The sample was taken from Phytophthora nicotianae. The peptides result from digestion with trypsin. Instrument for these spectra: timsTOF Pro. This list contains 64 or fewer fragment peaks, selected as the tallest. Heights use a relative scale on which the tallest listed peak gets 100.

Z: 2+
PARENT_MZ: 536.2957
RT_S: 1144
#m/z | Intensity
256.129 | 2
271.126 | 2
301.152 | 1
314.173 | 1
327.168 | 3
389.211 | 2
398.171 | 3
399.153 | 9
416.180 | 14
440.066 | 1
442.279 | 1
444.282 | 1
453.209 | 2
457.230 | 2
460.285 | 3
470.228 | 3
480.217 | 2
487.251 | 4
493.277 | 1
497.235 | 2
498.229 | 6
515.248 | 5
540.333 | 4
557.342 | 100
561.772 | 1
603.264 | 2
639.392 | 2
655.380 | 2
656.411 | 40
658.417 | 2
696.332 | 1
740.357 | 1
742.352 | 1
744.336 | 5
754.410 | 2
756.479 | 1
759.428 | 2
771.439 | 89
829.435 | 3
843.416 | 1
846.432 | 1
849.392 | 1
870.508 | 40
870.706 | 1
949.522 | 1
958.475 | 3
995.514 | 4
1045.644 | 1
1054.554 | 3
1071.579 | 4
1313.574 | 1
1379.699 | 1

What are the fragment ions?
ion	m/z
b(3)	301.152
internal-VDV	314.173
b(4)-18	398.171
b(4)-17	399.153
b(4)	416.180
y(4)-18	442.279
y(4)	460.285
a(5)	487.251
b(5)-18	497.235
b(5)	515.248
y(5)	557.342
y(6)	656.411
y(7)-17	754.410
y(7)	771.439
y(8)	870.508
precursor	1071.579

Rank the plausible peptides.
SNVDVPTALR
Assignment confidence: near certain
Close rivals: none in contention

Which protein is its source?
L-dopachrome isomerase (AM588_10005508, A0A0W8DGZ4), residues 72 to 81; number of other genes with the same peptide: 4.

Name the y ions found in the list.
y4, y5, y6, y7 and y8.

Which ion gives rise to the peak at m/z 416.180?
The signal at m/z 416.180 is annotated b(4): the first 4 residues (SNVD), charge 1+.